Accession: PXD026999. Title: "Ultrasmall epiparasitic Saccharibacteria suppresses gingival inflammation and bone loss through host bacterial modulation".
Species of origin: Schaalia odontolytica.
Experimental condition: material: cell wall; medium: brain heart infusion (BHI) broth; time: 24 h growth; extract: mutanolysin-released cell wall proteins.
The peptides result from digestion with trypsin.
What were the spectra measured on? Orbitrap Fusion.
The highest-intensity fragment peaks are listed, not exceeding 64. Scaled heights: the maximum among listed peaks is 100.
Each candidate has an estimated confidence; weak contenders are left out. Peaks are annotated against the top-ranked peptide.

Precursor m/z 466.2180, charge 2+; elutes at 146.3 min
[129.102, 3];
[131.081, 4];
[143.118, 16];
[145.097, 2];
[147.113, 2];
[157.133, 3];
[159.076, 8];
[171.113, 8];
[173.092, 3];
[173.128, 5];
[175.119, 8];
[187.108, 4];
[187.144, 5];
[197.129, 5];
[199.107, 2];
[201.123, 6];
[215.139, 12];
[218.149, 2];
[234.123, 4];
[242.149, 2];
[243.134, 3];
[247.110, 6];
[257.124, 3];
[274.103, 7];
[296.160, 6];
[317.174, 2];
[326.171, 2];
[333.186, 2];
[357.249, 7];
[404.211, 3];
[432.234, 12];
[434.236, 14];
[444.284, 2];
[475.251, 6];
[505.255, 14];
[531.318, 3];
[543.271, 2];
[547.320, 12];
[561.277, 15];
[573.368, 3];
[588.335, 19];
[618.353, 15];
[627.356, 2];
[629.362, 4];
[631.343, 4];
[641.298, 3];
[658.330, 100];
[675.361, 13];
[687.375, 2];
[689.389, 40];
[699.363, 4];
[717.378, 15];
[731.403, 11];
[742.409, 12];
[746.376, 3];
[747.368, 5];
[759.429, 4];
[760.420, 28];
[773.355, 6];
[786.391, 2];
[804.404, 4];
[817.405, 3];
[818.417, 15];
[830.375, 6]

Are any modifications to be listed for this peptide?
No, none.

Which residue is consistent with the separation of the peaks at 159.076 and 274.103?
The gap equals 115.027 and corresponds to aspartate (D), which has a residue mass of 115.027.

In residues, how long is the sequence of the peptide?
It has 8 residues.

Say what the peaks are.
mz,ion
175.119,y1+
432.234,y3+
561.277,y4+
658.330,y5+
773.355,y6+
830.375,y7+
159.076,b2+
274.103,b3+
543.271,y4-H2O+
641.298,y5-NH3+
131.081,a2+

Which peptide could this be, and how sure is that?
TGDPEAWR
Posterior probability: 99%

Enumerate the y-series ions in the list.
y1, y3, y4, y5, y6 and y7.

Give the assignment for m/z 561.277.
The peak at m/z 561.277 is y4+: the last 4 residues (EAWR), charge 1+.

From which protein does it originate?
Methionine--tRNA ligase (metG, A0A6N2QV75), residues 274 to 281.